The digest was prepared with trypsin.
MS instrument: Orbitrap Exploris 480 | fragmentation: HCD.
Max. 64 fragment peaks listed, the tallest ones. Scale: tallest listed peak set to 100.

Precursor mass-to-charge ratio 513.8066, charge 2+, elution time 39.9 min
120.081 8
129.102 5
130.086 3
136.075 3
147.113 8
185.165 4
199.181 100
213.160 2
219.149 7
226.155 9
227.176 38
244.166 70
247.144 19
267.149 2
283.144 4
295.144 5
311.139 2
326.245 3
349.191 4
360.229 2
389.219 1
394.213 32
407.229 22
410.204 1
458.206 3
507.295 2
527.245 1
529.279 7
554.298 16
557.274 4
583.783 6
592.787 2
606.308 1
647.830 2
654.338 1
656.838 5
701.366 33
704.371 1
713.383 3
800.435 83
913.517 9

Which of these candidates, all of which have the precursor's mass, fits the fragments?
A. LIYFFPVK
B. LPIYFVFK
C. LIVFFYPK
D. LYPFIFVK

Candidate C. Matching the b and y ions to the spectrum gives 4 for A, 2 for B, 9 for C and 2 for D.

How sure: 99%
Fragment ions: 120.081 (Imm-F); 129.102 (y1-H2O); 130.086 (y1-NH3); 136.075 (Imm-Y); 147.113 (y1); 185.165 (int(IV-CO)); 199.181 (a2); 213.160 (int(IV)); 219.149 (int(VF-CO)); 226.155 (y2-H2O); 227.176 (b2); 244.166 (y2); 247.144 (int(VF)); 267.149 (int(FF-CO)); 283.144 (int(FY-CO)); 295.144 (int(FF)); 311.139 (int(FY)); 326.245 (b3); 360.229 (int(IVF)); 389.219 (y3-H2O); 394.213 (int(VFF)); 407.229 (y3); 458.206 (int(FFY)); 507.295 (int(IVFF)); 554.298 (y4); 557.274 (int(VFFY)); 701.366 (y5); 800.435 (y6); 913.517 (y7)